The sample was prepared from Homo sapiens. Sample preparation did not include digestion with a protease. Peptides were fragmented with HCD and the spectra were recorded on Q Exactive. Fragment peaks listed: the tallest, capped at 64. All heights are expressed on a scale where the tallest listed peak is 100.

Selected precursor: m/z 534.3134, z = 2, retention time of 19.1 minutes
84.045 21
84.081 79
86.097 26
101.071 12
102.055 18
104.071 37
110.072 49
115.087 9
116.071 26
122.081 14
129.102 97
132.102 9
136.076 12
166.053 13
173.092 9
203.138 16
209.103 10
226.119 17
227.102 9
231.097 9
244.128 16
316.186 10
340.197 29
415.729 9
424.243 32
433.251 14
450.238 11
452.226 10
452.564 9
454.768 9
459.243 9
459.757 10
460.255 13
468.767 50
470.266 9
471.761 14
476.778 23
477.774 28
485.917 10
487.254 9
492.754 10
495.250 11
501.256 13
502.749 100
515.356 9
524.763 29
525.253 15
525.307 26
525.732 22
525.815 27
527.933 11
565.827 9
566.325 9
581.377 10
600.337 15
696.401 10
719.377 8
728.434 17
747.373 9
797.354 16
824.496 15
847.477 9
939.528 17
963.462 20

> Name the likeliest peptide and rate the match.
KDKDIKHAL
Est. probability: 0.99
Alternative assignments: nothing close

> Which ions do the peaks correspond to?
y1 at 132.102; y2 at 203.138; y3 at 340.197; y5 at 581.377; y6 at 696.401; y7 at 824.496; y8 at 939.528; y8 2+ at 470.266; b2 at 244.128; b4 at 487.254; b5 at 600.337; b6 at 728.434; b7 2+ at 433.251; b8 2+ at 468.767; b2-H2O at 226.119; b2-NH3 at 227.102; b7-H2O at 847.477; b7-H2O 2+ at 424.243; b8-H2O 2+ at 459.757; b8-NH3 2+ at 460.255; prec-H2O 2+ at 525.307; immonium K-NH3 at 84.081; immonium L/I at 86.097; immonium H at 110.072

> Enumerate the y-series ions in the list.
y1, y2, y3, y5, y6, y7 and y8.